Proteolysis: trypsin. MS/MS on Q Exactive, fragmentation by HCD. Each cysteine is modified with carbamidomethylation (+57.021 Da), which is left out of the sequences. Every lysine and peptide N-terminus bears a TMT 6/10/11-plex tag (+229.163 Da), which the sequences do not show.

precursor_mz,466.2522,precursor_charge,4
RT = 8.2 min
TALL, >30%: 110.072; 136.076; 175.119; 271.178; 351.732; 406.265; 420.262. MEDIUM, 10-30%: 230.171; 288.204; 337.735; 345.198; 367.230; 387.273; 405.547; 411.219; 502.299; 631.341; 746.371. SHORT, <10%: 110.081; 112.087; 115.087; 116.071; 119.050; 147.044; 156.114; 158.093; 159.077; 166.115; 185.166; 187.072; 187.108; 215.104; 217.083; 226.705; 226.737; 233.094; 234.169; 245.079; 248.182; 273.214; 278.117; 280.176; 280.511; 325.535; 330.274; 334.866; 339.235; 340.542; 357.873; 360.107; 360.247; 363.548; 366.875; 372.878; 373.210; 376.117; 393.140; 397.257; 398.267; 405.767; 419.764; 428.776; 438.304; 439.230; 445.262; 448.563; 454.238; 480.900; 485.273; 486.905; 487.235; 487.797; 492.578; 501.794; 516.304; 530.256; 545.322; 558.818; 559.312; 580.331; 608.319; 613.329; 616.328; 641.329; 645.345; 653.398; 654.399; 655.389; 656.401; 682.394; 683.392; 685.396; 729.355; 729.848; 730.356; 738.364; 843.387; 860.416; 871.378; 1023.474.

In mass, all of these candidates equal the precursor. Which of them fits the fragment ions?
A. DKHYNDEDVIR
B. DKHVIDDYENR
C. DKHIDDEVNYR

Selected: A, DKHYNDEDVIR.

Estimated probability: 90%
Marked peaks: 110.072 = H immonium; 112.087 = R-NH3 immonium; 136.076 = Y immonium; 158.093 = y1-NH3; 175.119 = y1; 187.108 = DV-CO internal; 215.104 = DV internal; 217.083 = DE-CO internal; 230.171 = tag ion; 245.079 = DE internal; 271.178 = y2-NH3; 278.117 = YN internal; 280.511 = b3^3; 288.204 = y2; 334.866 = b4^3; 345.198 = b1; 351.732 = b2^2; 360.107 = DED internal; 372.878 = b5^3; 373.210 = b5^3 iso1; 387.273 = y3; 393.140 = YND internal; 411.219 = b6^3; 420.262 = b3^2; 454.238 = b7^3; 485.273 = y4-NH3; 492.578 = b8^3; 501.794 = b4^2; 502.299 = y4; 558.818 = b5^2; 559.312 = b5^2 iso1; 613.329 = y5-H2O; 616.328 = b6^2; 631.341 = y5; 729.848 = b8-NH3^2; 738.364 = b8^2; 746.371 = y6; 843.387 = y7-NH3; 860.416 = y7; 1023.474 = y8